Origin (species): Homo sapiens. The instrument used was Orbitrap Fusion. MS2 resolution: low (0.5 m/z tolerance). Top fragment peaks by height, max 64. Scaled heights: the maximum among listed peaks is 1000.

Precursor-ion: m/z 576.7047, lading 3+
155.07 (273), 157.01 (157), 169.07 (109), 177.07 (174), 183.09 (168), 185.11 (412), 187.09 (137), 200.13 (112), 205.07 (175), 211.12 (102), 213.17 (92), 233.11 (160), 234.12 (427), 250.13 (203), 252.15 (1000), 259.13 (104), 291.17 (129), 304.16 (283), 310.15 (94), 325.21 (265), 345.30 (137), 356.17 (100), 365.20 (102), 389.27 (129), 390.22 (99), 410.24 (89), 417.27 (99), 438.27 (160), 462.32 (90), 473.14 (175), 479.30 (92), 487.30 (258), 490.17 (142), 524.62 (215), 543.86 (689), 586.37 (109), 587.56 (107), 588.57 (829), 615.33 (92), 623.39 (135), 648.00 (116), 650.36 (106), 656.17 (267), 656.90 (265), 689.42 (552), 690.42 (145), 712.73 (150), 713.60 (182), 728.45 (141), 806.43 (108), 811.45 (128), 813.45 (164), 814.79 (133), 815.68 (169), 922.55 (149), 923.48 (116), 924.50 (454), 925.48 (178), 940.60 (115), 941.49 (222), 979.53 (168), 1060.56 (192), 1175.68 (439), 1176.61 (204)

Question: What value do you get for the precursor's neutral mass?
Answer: 1727.092 Da, from (m/z − 1.00728) × 3.

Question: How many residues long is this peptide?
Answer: 16 residues in total.

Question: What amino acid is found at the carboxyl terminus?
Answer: Residue: lysine (K).

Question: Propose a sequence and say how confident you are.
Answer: VGFLK[Label:13C(6)15N(2)]PVGPK[Label:13C(6)15N(2)]PINLPK[Label:13C(6)15N(2)] (prob. 99%)

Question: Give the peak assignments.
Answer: {"y1": 155.07, "b2": 157.01, "y3^2": 183.09, "y2-H2O": 234.12, "y2": 252.15, "b3": 304.16, "y6^2": 345.30, "y3": 365.20, "a4": 389.27, "b4": 417.27, "y12^3": 438.27, "y4": 479.30, "y15^3": 543.86, "y11^2": 588.57, "b6": 650.36, "y12^2": 656.90, "y6": 689.42, "y6 iso1": 690.42, "b8": 806.43, "y8": 922.55, "y9": 979.53, "y11": 1175.68, "y11 iso1": 1176.61}

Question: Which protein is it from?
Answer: FYN-binding protein 1 (FYB1, O15117), residues 107 to 122.

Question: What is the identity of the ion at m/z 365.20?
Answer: The peak at m/z 365.20 is the ion y3, which here means the last 3 residues (LPK), charge 1+.